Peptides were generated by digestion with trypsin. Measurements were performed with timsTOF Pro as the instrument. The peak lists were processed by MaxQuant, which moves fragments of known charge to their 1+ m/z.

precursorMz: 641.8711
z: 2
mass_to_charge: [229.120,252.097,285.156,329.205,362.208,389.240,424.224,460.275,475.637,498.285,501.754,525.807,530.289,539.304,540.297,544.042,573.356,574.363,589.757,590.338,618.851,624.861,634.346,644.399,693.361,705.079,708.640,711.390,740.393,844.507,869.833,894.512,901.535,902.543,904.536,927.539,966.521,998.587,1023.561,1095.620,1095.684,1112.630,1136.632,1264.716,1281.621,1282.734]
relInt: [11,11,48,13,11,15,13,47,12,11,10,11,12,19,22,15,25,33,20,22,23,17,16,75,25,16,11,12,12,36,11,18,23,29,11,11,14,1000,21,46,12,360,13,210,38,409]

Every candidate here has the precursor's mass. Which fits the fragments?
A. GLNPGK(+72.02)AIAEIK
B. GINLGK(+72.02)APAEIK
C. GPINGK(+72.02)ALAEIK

(A)
Matches among the b and y ions: 11 for A, 8 for B and 9 for C.

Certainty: good
What each peak is: 389.240 (y3), 460.275 (y4), 573.356 (y5), 644.399 (y6), 844.507 (y7), 901.535 (y8), 998.587 (y9), 1112.630 (y10), 285.156 (b3), 894.512 (b9), 1136.632 (b11), 693.361 (b7-NH3), 1282.734 (precursor)